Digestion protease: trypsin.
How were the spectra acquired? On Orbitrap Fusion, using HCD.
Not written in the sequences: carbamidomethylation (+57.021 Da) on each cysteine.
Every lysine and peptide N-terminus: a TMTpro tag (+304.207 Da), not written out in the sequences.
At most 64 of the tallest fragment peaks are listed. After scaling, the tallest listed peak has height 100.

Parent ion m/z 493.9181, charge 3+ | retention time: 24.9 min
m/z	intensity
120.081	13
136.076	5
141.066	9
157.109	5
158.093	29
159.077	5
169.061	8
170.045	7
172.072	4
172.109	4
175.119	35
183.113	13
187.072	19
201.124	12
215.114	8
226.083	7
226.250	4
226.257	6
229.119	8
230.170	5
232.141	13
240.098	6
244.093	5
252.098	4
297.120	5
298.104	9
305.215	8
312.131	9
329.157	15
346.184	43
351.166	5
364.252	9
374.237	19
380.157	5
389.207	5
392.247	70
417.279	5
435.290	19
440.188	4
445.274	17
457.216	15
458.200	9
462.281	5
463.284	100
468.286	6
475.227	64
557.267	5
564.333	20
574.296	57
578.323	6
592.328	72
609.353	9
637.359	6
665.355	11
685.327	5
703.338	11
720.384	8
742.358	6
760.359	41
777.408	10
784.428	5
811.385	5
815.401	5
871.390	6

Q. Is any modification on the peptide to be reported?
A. Nope.

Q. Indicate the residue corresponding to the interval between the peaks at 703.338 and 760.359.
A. The spacing comes out at 57.021. That corresponds to glycine (G), residue mass 57.021.

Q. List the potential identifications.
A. SAEQGEVENGR
Confidence in the match: high

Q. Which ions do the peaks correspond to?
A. {"157.11": "y1-H2O+", "158.09": "y1-NH3+", "159.08": "int GE-CO", "169.06": "int GE-H2O", "172.07": "int NG", "175.12": "y1+", "187.07": "int GE", "201.12": "int EV-CO", "215.11": "y2-NH3+", "226.08": "int EN-H2O", "229.12": "int EV", "232.14": "y2+", "244.09": "int EN", "305.22": "whole tag", "329.16": "y3-NH3+", "346.18": "y3+", "364.25": "a1+", "392.25": "b1+", "435.29": "a2+", "445.27": "b2-H2O+", "457.22": "y4-H2O+", "458.20": "y4-NH3+", "463.28": "b2+", "475.23": "y4+", "557.27": "y5-NH3+", "564.33": "a3+", "574.30": "y5+", "592.33": "b3+", "685.33": "y6-H2O+", "703.34": "y6+", "720.38": "b4+", "760.36": "y7+", "777.41": "b5+", "871.39": "y8-NH3+"}

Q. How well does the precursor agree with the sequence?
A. The error is +2.6 ppm relative to the theoretical m/z of 493.9168.

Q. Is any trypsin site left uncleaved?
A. The peptide contains none.

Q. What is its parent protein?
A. Trafficking protein particle complex subunit 6B (Trappc6b, D3ZES2), residues 21 to 31.

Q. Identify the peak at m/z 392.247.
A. The ion at m/z 392.247 is b1+, corresponding to the first residue (S), charge 1+.